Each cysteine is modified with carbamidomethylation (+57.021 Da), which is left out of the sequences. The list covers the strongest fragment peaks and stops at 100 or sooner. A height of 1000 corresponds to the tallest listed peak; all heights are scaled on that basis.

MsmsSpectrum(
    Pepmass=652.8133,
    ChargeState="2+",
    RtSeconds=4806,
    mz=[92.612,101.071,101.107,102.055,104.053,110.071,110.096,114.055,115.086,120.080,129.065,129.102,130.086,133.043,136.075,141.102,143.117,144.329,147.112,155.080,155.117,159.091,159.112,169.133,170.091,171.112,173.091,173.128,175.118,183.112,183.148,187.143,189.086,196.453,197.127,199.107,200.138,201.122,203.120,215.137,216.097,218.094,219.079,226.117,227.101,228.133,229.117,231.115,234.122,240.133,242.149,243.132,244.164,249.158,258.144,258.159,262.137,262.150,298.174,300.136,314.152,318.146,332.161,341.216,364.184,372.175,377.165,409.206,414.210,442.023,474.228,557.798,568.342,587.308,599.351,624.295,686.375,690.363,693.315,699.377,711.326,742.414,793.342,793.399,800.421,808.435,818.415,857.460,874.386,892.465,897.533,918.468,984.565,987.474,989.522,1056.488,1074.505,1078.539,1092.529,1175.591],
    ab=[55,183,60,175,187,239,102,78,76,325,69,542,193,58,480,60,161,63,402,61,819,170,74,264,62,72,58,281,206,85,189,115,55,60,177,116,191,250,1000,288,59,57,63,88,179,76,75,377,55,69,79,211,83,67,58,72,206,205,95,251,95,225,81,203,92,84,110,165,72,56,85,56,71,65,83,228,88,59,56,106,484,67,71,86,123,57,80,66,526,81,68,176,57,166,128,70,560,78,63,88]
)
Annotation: 129.102: y1-H2O | 874.386: y7 | 147.112: y1 | 300.136: b3-H2O | 318.146: b3 | 262.137: y2 | 130.086: y1-NH3 | 104.053: immonium M | 102.055: immonium E | 987.474: y8 | 143.117: a2 | 171.112: b2 | 101.107: immonium K
Candidate: LGM(+15.99)LDPDERDK - 0.95
PTMs: oxidation on M3; Calculated mass: 1303.6078 Da; Precursor error: +3.2 ppm; Backbone bonds with an ion: 5 of 10; Protein's organism: Sparus aurata; Observed mass: 1303.612 Da; Order taken from the database: L1-G2, D5-R9
Likely co-fragmented peptide: STPVTMVLPDSR (2+, m/z 651.84): 175.118: y1 | 189.086: b2 | 262.150: y2 | 474.228: y4 | 587.308: y5 | 686.375: y6 | 918.468: y8

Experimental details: The sample derives from Sparus aurata. The sample was digested using trypsin. MS/MS acquired on Q Exactive.